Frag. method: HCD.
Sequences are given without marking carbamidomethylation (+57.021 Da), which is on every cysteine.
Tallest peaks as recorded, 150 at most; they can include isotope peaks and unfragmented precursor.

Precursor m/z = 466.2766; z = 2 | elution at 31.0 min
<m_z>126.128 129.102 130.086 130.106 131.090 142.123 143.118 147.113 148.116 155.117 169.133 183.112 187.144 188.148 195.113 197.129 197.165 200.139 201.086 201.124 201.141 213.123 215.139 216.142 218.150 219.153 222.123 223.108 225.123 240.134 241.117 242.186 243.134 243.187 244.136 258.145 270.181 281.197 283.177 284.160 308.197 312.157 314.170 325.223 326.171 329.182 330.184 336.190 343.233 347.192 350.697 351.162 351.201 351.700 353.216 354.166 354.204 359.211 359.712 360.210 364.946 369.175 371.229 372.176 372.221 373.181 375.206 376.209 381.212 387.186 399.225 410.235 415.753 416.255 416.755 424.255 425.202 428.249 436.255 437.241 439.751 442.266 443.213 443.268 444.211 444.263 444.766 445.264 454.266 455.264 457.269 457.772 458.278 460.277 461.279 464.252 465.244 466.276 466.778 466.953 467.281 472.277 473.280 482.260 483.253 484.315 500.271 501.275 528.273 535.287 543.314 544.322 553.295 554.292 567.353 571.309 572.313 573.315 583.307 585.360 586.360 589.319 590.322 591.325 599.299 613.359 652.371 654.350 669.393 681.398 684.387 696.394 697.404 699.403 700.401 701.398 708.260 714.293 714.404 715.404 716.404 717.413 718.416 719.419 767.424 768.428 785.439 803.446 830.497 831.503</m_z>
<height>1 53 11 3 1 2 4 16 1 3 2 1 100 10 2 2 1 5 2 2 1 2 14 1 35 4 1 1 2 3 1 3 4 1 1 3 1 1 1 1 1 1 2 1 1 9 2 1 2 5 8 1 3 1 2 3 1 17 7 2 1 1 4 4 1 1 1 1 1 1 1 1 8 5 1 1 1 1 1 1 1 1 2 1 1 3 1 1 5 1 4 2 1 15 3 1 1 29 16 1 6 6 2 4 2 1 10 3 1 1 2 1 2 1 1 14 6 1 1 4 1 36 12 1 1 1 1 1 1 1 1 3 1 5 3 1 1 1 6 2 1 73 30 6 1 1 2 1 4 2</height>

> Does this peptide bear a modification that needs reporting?
No modifications to list.

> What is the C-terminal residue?
Lysine, i.e. K.

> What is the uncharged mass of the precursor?
930.539 Da = 2 × (m/z − 1.00728).

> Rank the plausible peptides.
TLKELEAK
Confidence: 99%

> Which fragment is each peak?
y1-H2O (129.102), y1-NH3 (130.086), y1-H2O M+1 (130.106), y1-NH3 M+1 (131.090), y1 (147.113), y1 M+1 (148.116), a2 (187.144), a2 M+1 (188.148), b2-H2O (197.129), y2-H2O (200.139), internal-EA (201.086), y2-NH3 (201.124), y2-H2O M+1 (201.141), b2 (215.139), b2 M+1 (216.142), y2 (218.150), y2 M+1 (219.153), internal-EL-H2O (225.123), internal-KE-H2O (240.134), internal-LK (242.186), internal-EL (243.134), internal-LK M+1 (243.187), internal-EL M+1 (244.136), internal-KE (258.145), internal-LEA (314.170), b3-H2O (325.223), y3-H2O (329.182), y3-H2O M+1 (330.184), b3 (343.233), y3 (347.192), y6-NH3++ (350.697), y6-NH3++ M+1 (351.201), y6-NH3++ M+2 (351.700), internal-LKE-H2O (353.216), internal-ELE-H2O (354.166), y6++ (359.211), y6++ M+1 (359.712), y6++ M+2 (360.210), internal-LKE (371.229), internal-ELE (372.176), internal-ELE M+1 (373.181), y7++ (415.753), y7++ M+1 (416.255), y7++ M+2 (416.755), y4-H2O (442.266), internal-ELEA (443.213), y4-H2O M+1 (443.268), b4-H2O (454.266), precursor-H2O++ (457.269), precursor-H2O++ M+1 (457.772), y4 (460.277), y4 M+1 (461.279), precursor++ (466.276), precursor++ M+1 (466.778), precursor++ M+2 (467.281), b4 (472.277), b4 M+1 (473.280), internal-LKEL (484.315), internal-KELE (500.271), internal-KELE M+1 (501.275), b5-H2O (567.353), y5-H2O (571.309), y5-H2O M+1 (572.313), y5-H2O M+2 (573.315), b5 (585.360), b5 M+1 (586.360), y5 (589.319), y5 M+1 (590.322), y5 M+2 (591.325), b6-H2O (696.394), y6-H2O (699.403), y6-H2O M+1 (700.401), b6 (714.404), b6 M+1 (715.404), b6 M+2 (716.404), y6 (717.413), y6 M+1 (718.416), y6 M+2 (719.419), b7-H2O (767.424), b7-H2O M+1 (768.428), b7 (785.439), y7 (830.497), y7 M+1 (831.503)